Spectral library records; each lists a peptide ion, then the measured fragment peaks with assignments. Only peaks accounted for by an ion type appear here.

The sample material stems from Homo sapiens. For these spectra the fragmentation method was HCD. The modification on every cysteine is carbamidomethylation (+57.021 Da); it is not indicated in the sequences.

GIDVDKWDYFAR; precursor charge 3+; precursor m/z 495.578
(120.08,12.4)(imm(F))  (136.08,7.3)(imm(Y))  (143.12,100.0)(a2)  (159.09,4.4)(imm(W))  (171.11,13.9)(b2)
(175.12,9.0)(y1)  (187.11,20.5)(internal DV-CO)  (215.10,6.5)(internal DV)  (229.13,3.1)(y2-NH3)  (244.13,13.5)(internal DK)
(246.16,3.3)(y2)  (286.14,4.4)(b3)  (393.22,5.7)(y3)  (484.73,1.1)(y7-NH3^2)  (493.25,7.5)(y7^2)
(550.76,8.4)(y8^2)  (556.29,17.5)(y4)  (600.30,1.7)(y9^2)  (648.80,1.3)(y10-H2O^2)  (649.29,3.8)(y10-NH3^2)
(657.81,22.3)(y10^2)  (671.31,18.3)(y5)  (857.39,34.3)(y6)  (1083.48,1.0)(y8-NH3)  (1100.51,6.4)(y8)
Estimated confidence: firm, 99%

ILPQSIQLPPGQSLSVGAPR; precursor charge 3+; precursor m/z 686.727
(175.12,2.3)(y1)  (199.18,8.3)(a2)  (226.12,8.1)(internal PQ)  (227.17,4.3)(b2)  (242.15,2.1)(internal IQ)
(252.13,2.6)(internal PPG)  (255.14,5.0)(y2-NH3)  (272.17,4.8)(y2)  (283.14,3.5)(internal PGQ)  (295.14,4.0)(internal PQS-H2O)
(313.15,5.8)(internal PQS)  (329.18,2.8)(internal QSI)  (343.21,3.4)(y3)  (380.19,9.7)(internal PPGQ)  (400.23,20.5)(y4)
(426.23,5.6)(internal LPQS)  (442.26,1.8)(internal SIQL)  (448.75,2.1)(y9-H2O^2)  (467.22,6.5)(internal PPGQS)  (499.30,8.5)(y5)
(521.31,2.8)(b5-H2O)  (534.79,8.6)(y11^2)  (539.32,2.8)(b5)  (554.29,12.5)(internal PQSIQ)  (574.31,4.8)(y12-H2O^2)
(574.81,6.1)(y12-NH3^2)  (580.31,2.0)(internal PPGQSL)  (583.32,100.0)(y12^2)  (586.33,31.2)(y6)  (634.39,2.8)(b6-H2O)
(652.41,3.0)(b6)  (667.38,27.3)(internal PQSIQL)  (699.41,8.4)(y7)  (762.45,3.3)(b7-H2O)  (763.44,2.3)(b7-NH3)
(780.46,12.0)(b7)  (786.44,18.2)(y8)  (865.55,2.4)(a8)  (875.53,2.7)(b8-H2O)  (893.54,12.6)(b8)
(914.50,3.6)(y9)  (971.53,8.1)(y10)  (1068.58,24.9)(y11)  (1165.63,16.2)(y12)
Estimated confidence: firm, 99%

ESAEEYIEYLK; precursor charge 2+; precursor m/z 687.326
(102.06,96.9)(a1)  (129.10,46.2)(y1-H2O)  (130.09,27.7)(y1-NH3)  (131.08,12.8)(internal SA-CO)  (136.08,44.7)(imm(Y))
(147.11,62.3)(y1)  (159.08,16.9)(internal SA)  (173.09,16.1)(internal AE-CO)  (189.09,38.6)(a2)  (199.07,55.7)(b2-H2O)
(201.09,85.4)(internal AE)  (217.08,25.5)(b2)  (241.08,17.8)(internal EE-H2O)  (249.16,15.4)(internal YI-CO)  (259.09,32.4)(internal EE)
(260.20,44.5)(y2)  (270.11,50.7)(b3-H2O)  (277.15,15.9)(internal YI)  (288.12,17.7)(b3)  (293.11,25.1)(internal EY)
(330.13,23.8)(internal AEE)  (399.15,31.0)(b4-H2O)  (406.20,34.7)(internal EYI)  (417.16,12.9)(b4)  (423.26,62.9)(y3)
(528.19,24.1)(b5-H2O)  (534.29,13.1)(y4-H2O)  (552.30,85.5)(y4)  (569.26,11.9)(internal YIEY)  (665.39,61.7)(y5)
(828.45,100.0)(y6)  (939.48,11.9)(y7-H2O)  (957.49,92.5)(y7)  (1068.53,21.0)(y8-H2O)  (1086.54,43.8)(y8)
(1157.58,35.5)(y9)
Estimated confidence: firm, 99%

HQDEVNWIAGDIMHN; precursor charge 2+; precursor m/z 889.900
(159.09,9.7)(imm(W))  (244.09,13.4)(internal QD)  (249.10,35.5)(b2-NH3)  (252.11,13.0)(y2-H2O)  (266.12,65.3)(b2)
(269.11,23.0)(internal MH)  (270.12,100.0)(y2)  (363.14,11.1)(b3-H2O)  (381.15,22.1)(b3)  (401.16,40.4)(y3)
(510.19,31.2)(b4)  (511.74,12.0)(b8^2)  (514.24,30.1)(y4)  (581.27,9.9)(a5)  (609.26,41.6)(b5)
(686.29,26.9)(y6)  (723.30,27.9)(b6)  (757.33,64.1)(y7)  (823.87,11.1)(b14^2)  (870.42,25.5)(y8)
(881.39,35.4)(prec-NH3^2)  (909.38,41.0)(b7)  (994.47,10.9)(a8)  (1005.44,10.4)(b8-NH3)  (1022.47,35.5)(b8)
(1056.49,16.9)(y9)  (1093.51,23.3)(b9)  (1170.53,25.6)(y10)  (1265.55,33.5)(b11)  (1378.64,17.2)(b12)
(1509.68,36.6)(b13)  (1513.68,26.5)(y13)
Estimated confidence: firm, 99%